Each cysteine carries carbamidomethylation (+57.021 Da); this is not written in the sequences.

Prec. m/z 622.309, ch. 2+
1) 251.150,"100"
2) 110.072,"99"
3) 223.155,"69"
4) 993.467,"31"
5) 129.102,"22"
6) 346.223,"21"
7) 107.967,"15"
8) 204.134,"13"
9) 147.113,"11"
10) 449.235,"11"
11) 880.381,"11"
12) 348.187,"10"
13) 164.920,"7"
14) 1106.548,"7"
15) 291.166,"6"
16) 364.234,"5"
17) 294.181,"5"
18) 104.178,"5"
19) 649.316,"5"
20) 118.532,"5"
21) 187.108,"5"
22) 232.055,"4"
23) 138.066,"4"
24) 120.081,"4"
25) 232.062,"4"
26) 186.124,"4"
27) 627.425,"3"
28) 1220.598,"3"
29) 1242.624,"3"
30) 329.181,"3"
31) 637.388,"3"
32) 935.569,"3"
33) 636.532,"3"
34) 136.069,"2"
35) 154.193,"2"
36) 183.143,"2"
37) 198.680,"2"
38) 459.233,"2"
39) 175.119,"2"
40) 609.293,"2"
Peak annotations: y(1) +K = 147.113, y(2) +G = 204.134, y(3) +S = 291.166, y(4) +G = 348.187, y(5) +T = 449.235, y(7) +AE = 649.316, y(9) +CA = 880.381, y(10) +L = 993.467, y(11) +L = 1106.548, b(2) +HL = 251.150, b(3) +L = 364.234, y(1)-H2O = 129.102, y(2)-H2O = 186.124, y(2)-NH3 = 187.108, b(3)-H2O = 346.223, a(2) = 223.155, imm. H = 110.072
Candidate: HLLCAAETGSGK
Est. probability: 0.99
Mods: only the fixed ones
Calculated mass: 1242.6027 Da
Bonds covered: 9 of 11
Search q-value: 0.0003
Source protein: Probable ATP-dependent RNA helicase DDX28 (Ddx28, Q9CWT6)
Residues: 167-178
Taxon: Mus musculus
Precursor neutral mass: 1242.603 Da
Order not fixed by the main ion series: C4-A5, A6-E7

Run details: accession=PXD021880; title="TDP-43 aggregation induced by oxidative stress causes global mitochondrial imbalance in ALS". The sample was taken from Mus musculus. enzyme=trypsin. The mass spectrometer was Q Exactive HF. The peak lists were processed by MaxQuant, which moves fragments of known charge to their 1+ m/z.